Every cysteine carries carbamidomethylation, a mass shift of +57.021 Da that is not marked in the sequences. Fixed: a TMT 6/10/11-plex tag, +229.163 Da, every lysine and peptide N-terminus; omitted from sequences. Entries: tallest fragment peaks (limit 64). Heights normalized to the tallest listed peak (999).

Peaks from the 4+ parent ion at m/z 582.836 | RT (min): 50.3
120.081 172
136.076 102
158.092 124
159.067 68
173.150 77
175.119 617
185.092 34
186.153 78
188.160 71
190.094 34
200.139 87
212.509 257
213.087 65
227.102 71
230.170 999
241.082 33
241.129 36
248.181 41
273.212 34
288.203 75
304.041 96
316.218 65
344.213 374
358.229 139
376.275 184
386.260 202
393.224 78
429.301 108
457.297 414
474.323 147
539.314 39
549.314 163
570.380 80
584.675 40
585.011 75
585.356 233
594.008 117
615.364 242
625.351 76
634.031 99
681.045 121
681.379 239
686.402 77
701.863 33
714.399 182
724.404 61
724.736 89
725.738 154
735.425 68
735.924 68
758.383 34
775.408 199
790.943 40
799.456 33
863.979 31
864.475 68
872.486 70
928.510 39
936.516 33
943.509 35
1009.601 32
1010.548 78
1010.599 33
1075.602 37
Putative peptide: NLQEQTRPKPEFNIR, probability 0.99
PTMs: only the fixed ones
Chemical formula: C97[13C]8H172N28[15N]2O29
Calculated mass: 2327.3116 Da
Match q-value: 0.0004
Residues whose order the peaks leave open: Q5-T6, P8-K9, P10-E11, F12-N13
Ions assigned:
ion	m/z
y1	175.119
y2	288.203
y4	549.314
y6	775.408
y8²⁺	615.364
y12²⁺	872.486
y13²⁺	936.516
b1	344.213
b2	457.297
b3	585.356
b4	714.399
b6	943.509
b11³⁺	594.008
b13³⁺	681.045
y1-NH3	158.092
y6-NH3	758.383
y10-NH3²⁺	735.425
y11-NH3²⁺	799.456
y12-NH3²⁺	863.979
a1	316.218
a2	429.301
a4	686.402
internal PE	227.102
imm(F)	120.081
cleaved tag	230.170
b13³⁺ 13C	681.379
y10-NH3²⁺ 13C	735.924

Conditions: Species: Mus musculus. Mice were colonized from birth with the minimal microbiota Oligo-MM with or without Extibacter muris and fed a low-fat or high-fat diet for eight weeks. Liver proteomes were measured by TMT-labelled untargeted proteomics to assess the effect of E. muris colonization. Experimental condition: material: liver. Proteins were subjected to digestion with trypsin. Instrument | Q Exactive HF.